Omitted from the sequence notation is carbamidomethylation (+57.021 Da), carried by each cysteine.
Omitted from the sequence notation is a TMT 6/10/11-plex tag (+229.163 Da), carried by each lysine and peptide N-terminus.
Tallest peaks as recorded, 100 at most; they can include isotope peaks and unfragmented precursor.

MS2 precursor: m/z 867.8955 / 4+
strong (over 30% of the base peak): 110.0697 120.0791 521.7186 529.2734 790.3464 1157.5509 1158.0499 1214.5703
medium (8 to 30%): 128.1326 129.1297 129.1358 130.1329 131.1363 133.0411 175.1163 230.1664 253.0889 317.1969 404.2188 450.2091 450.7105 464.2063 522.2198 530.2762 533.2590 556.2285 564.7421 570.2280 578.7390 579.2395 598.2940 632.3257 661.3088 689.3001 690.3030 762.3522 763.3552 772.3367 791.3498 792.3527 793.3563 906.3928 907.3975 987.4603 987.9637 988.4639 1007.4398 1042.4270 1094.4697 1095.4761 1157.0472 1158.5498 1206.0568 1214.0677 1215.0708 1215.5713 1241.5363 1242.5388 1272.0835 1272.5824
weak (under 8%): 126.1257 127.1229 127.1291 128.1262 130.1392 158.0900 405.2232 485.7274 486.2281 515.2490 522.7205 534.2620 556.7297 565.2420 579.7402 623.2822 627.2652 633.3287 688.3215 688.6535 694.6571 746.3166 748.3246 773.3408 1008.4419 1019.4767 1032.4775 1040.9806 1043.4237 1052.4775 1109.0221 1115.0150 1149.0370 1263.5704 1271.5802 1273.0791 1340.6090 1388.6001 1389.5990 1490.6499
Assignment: SPDCTHDNPLETRNITFFSTNCVEGTAR
Assignment confidence: confident
Matched intensity: 77%
Cleavages seen: 19 of 27
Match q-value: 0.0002
Source protein: Sodium/potassium-transporting ATPase subunit alpha-3 (Atp1a3, Q6PIC6)
Marked peaks: 110.0697 [imm(H)], 521.7186 [b7²⁺], 529.2734 [b3], 790.3464 [b5], 120.0791 [imm(F)], 1214.5703 [y21²⁺ M+1], 404.2188 [y4], 689.3001 [b4], 578.7390 [b8²⁺], 762.3522 [a5], 533.2590 [y5], 522.2198 [b7²⁺ M+1], 792.3527 [y7], 1215.0708 [y21²⁺ M+2], 1094.4697 [y10], 791.3498 [b5 M+1], 632.3257 [y6], 175.1163 [y1], 1157.0472 [y20²⁺], 317.1969 [b1], 906.3928 [y8], 579.2395 [b8²⁺ M+1], 1095.4761 [y10 M+1], 987.9637 [y17²⁺ M+1], 772.3367 [b5-H2O], 1007.4398 [y9], 1214.0677 [y21²⁺], 230.1664 [intact tag], 129.1297 [reporter ion], 530.2762 [b3 M+1], 1241.5363 [y11], 133.0411 [imm(C(cam))], 988.4639 [y17²⁺ M+2], 661.3088 [a4], 763.3552 [a5 M+1], 464.2063 [b6²⁺], 129.1358 [reporter ion], 1242.5388 [y11 M+1], 987.4603 [y17²⁺], 128.1326 [reporter ion], 907.3975 [y8 M+1], 131.1363 [reporter ion], 690.3030 [b4 M+1], 1042.4270 [b7], 1215.5713 [y21²⁺ M+3], 793.3563 [y7 M+1], 130.1329 [reporter ion], 253.0889 [internal HD], 570.2280 [b8-NH3²⁺], 522.7205 [b7²⁺ M+2], 1032.4775 [b16-NH3²⁺], 1388.6001 [y12], 627.2652 [b9²⁺], 128.1262 [reporter ion], 1008.4419 [y9 M+1], 130.1392 [reporter ion], 579.7402 [b8²⁺ M+2], 534.2620 [y5 M+1], 1271.5802 [y22²⁺], 127.1229 [reporter ion], 405.2232 [y4 M+1], 1043.4237 [b7 M+1], 127.1291 [reporter ion], 633.3287 [y6 M+1], 1389.5990 [y12 M+1], 158.0900 [y1-NH3], 126.1257 [reporter ion], 748.3246 [b11²⁺], 773.3408 [b5-H2O M+1], 1040.9806 [b16²⁺], 515.2490 [y5-H2O]

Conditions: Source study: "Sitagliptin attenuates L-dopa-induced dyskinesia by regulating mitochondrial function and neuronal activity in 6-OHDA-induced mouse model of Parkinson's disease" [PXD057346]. The sample was taken from Mus musculus. Sample conditions: run type: fraction series; material: striatum; mixed conditions: vehicle + L-dopa and sitagliptin + L-dopa; fraction: fraction 07. For digestion, trypsin was used. MS instrument: Orbitrap Exploris 240 | fragmentation: HCD.